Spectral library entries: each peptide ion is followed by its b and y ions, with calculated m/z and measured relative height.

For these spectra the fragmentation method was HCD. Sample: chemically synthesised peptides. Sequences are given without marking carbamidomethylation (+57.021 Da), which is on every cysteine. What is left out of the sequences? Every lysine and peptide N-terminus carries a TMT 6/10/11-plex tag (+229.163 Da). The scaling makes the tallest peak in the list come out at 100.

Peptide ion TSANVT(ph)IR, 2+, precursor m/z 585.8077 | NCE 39
175.119[100] <y1>
288.203[60] <y2>
331.218[33] <b1>
418.250[15] <b2>
489.287[23] <b3>
603.330[63] <b4>
702.398[19] <b5>

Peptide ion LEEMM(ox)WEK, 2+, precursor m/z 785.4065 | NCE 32
343.254[64] <b1>
376.276[100] <y1>
472.297[63] <b2>
505.318[47] <y2>
601.339[85] <b3>
691.398[56] <y3>
732.380[73] <b4>
838.433[7] <y4>
879.415[16] <b5>
969.474[8] <y5>
1065.495[5] <b6>
1098.516[11] <y6>
1194.537[11] <b7>
1227.559[8] <y7>

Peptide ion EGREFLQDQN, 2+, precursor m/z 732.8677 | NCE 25
261.119[3] <y2>
359.213[4] <b1>
376.146[2] <y3>
481.269[2] <b6^2>
504.205[2] <y4>
545.298[6] <b7^2>
602.812[100] <b8^2>
666.841[23] <b9^2>
701.378[12] <b4>
764.357[2] <y6>
848.446[2] <b5>
961.530[3] <b6>
1106.522[4] <y9>
1204.616[3] <b8>

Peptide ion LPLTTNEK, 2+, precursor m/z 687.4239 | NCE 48
343.254[100] <b1>
376.276[63] <y1>
440.307[14] <b2>
505.318[24] <y2>
553.391[11] <b3>
619.361[24] <y3>
654.439[6] <b4>
720.409[20] <y4>
821.457[17] <y5>
934.541[6] <y6>
1031.593[14] <y7>

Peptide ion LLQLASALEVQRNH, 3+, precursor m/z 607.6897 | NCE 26
156.077[46] <y1>
270.120[16] <y2>
277.643[8] <y4^2>
327.178[23] <y5^2>
391.699[20] <y6^2>
426.221[32] <y3>
448.241[29] <y7^2>
456.338[7] <b2>
483.759[24] <y8^2>
527.275[38] <y9^2>
554.279[64] <y4>
562.794[8] <y10^2>
584.397[56] <b3>
653.348[71] <y5>
697.481[42] <b4>
768.518[42] <b5>
776.475[35] <b12^2>
782.390[100] <y6>
833.496[88] <b13^2>
855.550[26] <b6>
895.474[48] <y7>
926.587[58] <b7>
966.512[13] <y8>
1039.671[7] <b8>
1053.544[24] <y9>
1124.581[11] <y10>
1168.714[11] <b9>

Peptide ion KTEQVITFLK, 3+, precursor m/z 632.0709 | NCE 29
376.276[25] <y1>
409.263[18] <b3^2>
473.292[30] <b4^2>
489.360[30] <y2>
522.826[77] <b5^2>
579.368[100] <b6^2>
629.892[70] <b7^2>
636.428[30] <y3>
703.426[23] <b8^2>
737.476[52] <y4>
759.968[14] <b9^2>
850.560[25] <y5>
949.628[7] <y6>
1044.645[2] <b5>
1077.687[5] <y7>
1157.729[5] <b6>

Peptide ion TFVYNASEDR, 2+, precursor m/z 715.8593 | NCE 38
175.119[100] <y1>
290.146[47] <y2>
331.218[37] <b1>
419.188[2] <y3>
478.286[39] <b2>
506.221[5] <y4>
577.258[7] <y5>
577.355[47] <b3>
691.301[7] <y6>
740.418[19] <b4>
854.364[7] <y7>
854.461[12] <b5>
925.498[8] <b6>
953.432[9] <y8>
1012.530[4] <b7>
1100.501[15] <y9>
1141.573[4] <b8>
1256.600[10] <b9>